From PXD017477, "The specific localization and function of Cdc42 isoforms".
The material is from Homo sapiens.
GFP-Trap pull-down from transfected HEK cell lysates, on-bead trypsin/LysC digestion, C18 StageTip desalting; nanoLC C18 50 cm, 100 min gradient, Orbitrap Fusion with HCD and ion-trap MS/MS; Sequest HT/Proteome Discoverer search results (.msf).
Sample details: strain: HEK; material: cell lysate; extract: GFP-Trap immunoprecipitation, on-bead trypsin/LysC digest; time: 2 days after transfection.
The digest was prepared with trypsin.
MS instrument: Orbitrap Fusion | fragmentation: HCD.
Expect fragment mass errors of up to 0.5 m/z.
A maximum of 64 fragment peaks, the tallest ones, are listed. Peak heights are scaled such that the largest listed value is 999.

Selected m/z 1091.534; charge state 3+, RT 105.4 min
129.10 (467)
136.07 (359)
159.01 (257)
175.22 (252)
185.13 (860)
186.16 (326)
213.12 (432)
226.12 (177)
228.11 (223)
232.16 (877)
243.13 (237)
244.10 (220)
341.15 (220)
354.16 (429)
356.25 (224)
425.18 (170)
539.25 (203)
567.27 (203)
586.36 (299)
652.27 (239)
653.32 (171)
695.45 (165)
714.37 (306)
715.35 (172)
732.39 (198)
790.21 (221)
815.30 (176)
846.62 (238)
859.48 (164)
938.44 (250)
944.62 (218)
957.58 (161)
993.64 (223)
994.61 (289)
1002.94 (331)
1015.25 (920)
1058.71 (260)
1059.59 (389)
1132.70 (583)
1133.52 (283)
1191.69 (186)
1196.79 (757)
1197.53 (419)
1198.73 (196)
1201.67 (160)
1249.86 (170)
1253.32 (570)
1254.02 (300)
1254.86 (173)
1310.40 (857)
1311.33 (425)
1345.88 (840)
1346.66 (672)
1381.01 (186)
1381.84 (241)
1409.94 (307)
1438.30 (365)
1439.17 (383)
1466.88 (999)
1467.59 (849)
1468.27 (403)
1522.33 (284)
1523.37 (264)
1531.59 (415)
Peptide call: LVQGGGAANLQFIQALLDSEEENDRAWDGR
Chance of being right: 0.99
Close rivals: -
Modified residues: none
Elemental formula: C140H218N42O49
Explained intensity: 45%
Bond coverage: 17 of 29
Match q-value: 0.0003
Protein: DDB1- and CUL4-associated factor 11 (DCAF11, Q8TEB1)
Location: 57-86
Order not shown by the fragments: L1-V2, F12-I13, A15-L16, S19-D28
Peak assignments: immonium W = 159.01, y(1) = 175.22, a(2) = 185.13, b(2) = 213.12, b(5)++ = 228.11, y(2) = 232.16, b(3) = 341.15, y(5)-H2O = 586.36, y(12)++ = 732.39, y(13)++ = 790.21, y(14)++ = 846.62, y(16)++ = 938.44, y(17)-H2O++ = 993.64, y(17)++ = 1002.94, y(19)++ = 1132.70, y(20)++ = 1196.79, y(21)++ = 1253.32, y(22)++ = 1310.40, y(23)++ = 1345.88, y(24)++ = 1381.01, y(25)++ = 1409.94, y(26)++ = 1438.30, y(27)++ = 1466.88